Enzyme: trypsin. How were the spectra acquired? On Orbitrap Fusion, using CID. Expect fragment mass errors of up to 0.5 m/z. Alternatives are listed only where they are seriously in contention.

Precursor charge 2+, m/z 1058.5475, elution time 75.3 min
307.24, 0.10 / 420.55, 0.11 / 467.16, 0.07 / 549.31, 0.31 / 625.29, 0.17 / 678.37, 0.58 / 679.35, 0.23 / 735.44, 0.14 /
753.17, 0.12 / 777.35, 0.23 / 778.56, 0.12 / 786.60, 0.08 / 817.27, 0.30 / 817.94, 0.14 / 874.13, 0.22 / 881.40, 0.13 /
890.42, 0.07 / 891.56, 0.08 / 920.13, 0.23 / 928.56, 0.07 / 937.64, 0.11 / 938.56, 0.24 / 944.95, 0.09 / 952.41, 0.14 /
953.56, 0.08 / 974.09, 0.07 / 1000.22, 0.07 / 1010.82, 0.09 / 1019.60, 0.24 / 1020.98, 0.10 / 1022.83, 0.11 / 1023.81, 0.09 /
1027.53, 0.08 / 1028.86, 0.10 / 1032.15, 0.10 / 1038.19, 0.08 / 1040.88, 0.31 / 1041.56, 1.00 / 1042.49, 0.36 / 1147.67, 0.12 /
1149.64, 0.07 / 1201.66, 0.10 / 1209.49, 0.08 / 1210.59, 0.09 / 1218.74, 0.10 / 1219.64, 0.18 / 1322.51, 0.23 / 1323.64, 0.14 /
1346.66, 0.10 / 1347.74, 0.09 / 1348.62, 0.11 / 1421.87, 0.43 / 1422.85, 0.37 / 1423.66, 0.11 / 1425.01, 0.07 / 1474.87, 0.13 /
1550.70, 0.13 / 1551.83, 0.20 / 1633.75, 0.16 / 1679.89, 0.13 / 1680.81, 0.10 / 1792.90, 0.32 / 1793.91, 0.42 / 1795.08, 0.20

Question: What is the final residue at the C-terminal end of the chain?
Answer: Lysine, i.e. K.

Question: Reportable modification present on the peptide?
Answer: Yes. To report: carbamidomethylation on C17.

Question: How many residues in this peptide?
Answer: Number of residues: 18.

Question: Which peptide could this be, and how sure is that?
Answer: {"QIEIGTQQAQEIVEEIC(cam)K": "99%"}

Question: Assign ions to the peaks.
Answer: 678.37 y5; 1793.91 b16-NH3+i; 1792.90 b16-NH3; 549.31 y4; 817.27 y14(2+); 1019.60 y8; 777.35 y6; 679.35 y5+i; 625.29 b6-NH3; 952.41 b9-NH3; 1474.87 y12; 881.40 b8-NH3; 1550.70 b14-NH3; 1679.89 b15-NH3; 1147.67 y9; 1680.81 b15-NH3+i; 1346.66 y11; 1201.66 y10-NH3; 307.24 y2; 1218.74 y10; 1347.74 y11+i; 1209.49 b11-NH3; 953.56 b9-NH3+i; 890.42 y7; 467.16 b4-NH3

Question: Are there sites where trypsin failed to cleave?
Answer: Zero.

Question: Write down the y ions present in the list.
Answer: y2, y4, y5, y6, y7, y8, y9, y10, y11, y12 and y14.

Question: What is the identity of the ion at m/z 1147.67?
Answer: The identity of the m/z 1147.67 peak is y9: the last 9 residues (QEIVEEICK), charge 1+.